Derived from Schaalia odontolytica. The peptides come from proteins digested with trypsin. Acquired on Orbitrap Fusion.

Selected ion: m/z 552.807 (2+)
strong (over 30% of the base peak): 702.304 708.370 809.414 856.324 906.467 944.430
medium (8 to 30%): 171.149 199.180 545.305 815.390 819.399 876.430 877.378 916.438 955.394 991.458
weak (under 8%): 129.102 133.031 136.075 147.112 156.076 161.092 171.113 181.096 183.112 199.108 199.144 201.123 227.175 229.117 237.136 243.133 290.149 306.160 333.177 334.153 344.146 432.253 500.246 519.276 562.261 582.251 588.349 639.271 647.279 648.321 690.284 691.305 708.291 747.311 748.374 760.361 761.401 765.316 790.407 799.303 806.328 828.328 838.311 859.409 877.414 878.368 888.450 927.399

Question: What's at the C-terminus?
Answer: Residue: lysine (K).

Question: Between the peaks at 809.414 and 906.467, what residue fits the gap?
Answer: Here the gap is 97.053, a match for proline (P) with its residue mass of 97.053.

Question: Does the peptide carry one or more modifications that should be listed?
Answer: Modifications to report: none.

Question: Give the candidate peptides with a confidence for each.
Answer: VVPTYGGGNLK - 99%

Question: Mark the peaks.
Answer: {"906.467": "y9", "708.370": "y7", "809.414": "y8", "545.305": "y6", "171.149": "a2", "129.102": "y1-18", "199.144": "b2", "888.450": "y9-18", "136.075": "imm. Y", "147.112": "y1"}

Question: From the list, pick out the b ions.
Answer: b2.

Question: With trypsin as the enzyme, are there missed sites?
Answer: No missed cleavages.

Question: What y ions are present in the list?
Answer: y1, y6, y7, y8 and y9.